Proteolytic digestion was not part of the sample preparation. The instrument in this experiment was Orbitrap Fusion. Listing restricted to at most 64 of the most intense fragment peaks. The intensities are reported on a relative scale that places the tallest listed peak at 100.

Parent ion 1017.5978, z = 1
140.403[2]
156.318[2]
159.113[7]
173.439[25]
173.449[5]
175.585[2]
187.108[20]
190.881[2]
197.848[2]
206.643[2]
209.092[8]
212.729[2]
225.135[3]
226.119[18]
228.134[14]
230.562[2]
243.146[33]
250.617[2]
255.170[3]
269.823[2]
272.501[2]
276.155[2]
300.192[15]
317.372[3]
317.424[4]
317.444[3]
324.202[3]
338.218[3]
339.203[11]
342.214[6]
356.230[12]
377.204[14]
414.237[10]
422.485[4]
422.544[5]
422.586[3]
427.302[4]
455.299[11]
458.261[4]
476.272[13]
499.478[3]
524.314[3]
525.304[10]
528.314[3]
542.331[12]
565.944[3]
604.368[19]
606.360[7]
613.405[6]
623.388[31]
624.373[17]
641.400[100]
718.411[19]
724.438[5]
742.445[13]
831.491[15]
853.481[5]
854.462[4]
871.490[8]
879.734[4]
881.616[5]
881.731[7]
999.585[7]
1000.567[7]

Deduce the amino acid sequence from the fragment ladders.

The precursor is at m/z 1017.5978, its charge is 1+, and its neutral mass is 1016.591 Da.

y ladder, starting at 19.018 for water plus a proton, read from the C-terminus:
y2 276.155: +257.137 = a gap (could be E + K, or R + T, in either order)
y3 377.204: +101.049 = T
y4 476.272: +99.068 = V
y5 604.368: +128.096 = K
y6 718.411: +114.043 = N
y7 831.491: +113.080 = L/I
The last y ion falls 186.11 short of MH+, which corresponds to a gap (could be S + V, in either order)

b-ion series, N-terminus onward, starting at 1.007 (a proton):
b2 187.108: +186.101 = a gap (could be S + V, in either order)
b3 300.192: +113.084 = L/I
b4 414.237: +114.045 = N
b5 542.331: +128.094 = K
b6 641.400: +99.069 = V
b7 742.445: +101.045 = T
b8 871.490: +129.045 = E
From the end of the b ladder to the whole peptide (MH+, less water): 128.10 = K

Combined: {186.101}LNKVTEK. These steps give only the mass of each gap. I and L are not distinguished.

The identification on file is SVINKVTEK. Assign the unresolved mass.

SV weighs 186.100, for the gap of 186.101.
Whole peptide: calculated 1016.587 Da, measured 1016.591.

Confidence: 0.99
Labelled peaks:
- y2, 276.155
- y3, 377.204
- y4, 476.272
- y5, 604.368
- y6, 718.411
- y7, 831.491
- b2, 187.108
- b3, 300.192
- b4, 414.237
- b5, 542.331
- b6, 641.400
- b7, 742.445
- b8, 871.490
- y4-H2O, 458.261
- b5-NH3, 525.304
- b6-H2O, 623.388
- b6-NH3, 624.373
- b7-H2O, 724.438
- b8-H2O, 853.481
- b8-NH3, 854.462
- a2, 159.113
- a6, 613.405
- p-H2O, 999.585
- p-NH3, 1000.567
- internal IN, 228.134
- internal NK, 243.146
- internal NKV, 342.214
- internal INK, 356.230
- internal VINK, 455.299